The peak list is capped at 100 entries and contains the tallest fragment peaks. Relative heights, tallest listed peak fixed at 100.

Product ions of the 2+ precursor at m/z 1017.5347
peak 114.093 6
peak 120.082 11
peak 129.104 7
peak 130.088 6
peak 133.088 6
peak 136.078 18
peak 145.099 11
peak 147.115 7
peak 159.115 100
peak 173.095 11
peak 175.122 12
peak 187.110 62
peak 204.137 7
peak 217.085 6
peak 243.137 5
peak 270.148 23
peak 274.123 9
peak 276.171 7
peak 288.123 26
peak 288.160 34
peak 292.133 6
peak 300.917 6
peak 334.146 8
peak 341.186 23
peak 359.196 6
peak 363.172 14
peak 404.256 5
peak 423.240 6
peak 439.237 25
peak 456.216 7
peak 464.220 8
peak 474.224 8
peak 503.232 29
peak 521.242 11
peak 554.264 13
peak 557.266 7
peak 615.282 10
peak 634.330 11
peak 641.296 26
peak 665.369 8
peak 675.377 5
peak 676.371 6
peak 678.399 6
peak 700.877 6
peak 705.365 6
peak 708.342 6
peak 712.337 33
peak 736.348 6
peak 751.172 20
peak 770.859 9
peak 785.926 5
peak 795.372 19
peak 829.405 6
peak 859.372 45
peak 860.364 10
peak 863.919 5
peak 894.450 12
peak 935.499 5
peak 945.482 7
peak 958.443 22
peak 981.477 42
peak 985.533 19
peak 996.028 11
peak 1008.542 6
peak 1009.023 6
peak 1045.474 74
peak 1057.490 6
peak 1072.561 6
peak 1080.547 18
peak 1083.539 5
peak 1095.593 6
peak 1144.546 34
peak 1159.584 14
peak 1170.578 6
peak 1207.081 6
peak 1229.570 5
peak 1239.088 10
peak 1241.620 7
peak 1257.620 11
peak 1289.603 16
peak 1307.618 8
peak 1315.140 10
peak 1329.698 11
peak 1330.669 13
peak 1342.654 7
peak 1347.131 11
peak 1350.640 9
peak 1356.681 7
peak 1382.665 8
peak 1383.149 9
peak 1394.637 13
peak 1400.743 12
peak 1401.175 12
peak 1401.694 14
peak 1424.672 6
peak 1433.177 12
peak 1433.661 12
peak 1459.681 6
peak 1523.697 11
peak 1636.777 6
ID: [+43.0058]-TFATGIAGISHAADSLM[+15.9949]AIK [85%]; else other [15%]
Theoretical neutral mass: 2033.0252 Da | Mass error: +14.6 ppm | Share of listed intensity explained: 17% | Bonds covered: 11 of 19 | Measured neutral mass: 2033.055 Da | Order not shown by the fragments: T1-F2, G8-I9, A12-D14, S15-I19
Fragment annotation: imm. F (120.082) | y1-H2O (129.104) | y1-NH3 (130.088) | y1 (147.115) | b2-H2O (274.123) | b2 (292.133) | b3 (363.172) | b4 (464.220) | b5-H2O (503.232) | b5 (521.242) | b6 (634.330) | y6 (678.399) | y14 2+ (700.877) | b7 (705.365) | y16 2+ (785.926) | y9 (935.499) | precursor-CH4SO 2+ (985.533) | precursor-NH3 2+ (1009.023) | y10 (1072.561) | y11-CH4SO (1095.593) | y11 (1159.584) | y13 (1329.698) | b14 (1356.681) | y14 (1400.743)

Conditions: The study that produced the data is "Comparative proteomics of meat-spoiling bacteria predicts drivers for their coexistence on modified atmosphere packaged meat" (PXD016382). Conditions of this sample: material: bacterial cells; medium: meat simulation medium; time: exponential growth phase. Proteolytic enzyme: trypsin. The mass spectrometer used was Q Exactive HF-X, with HCD as the fragmentation method.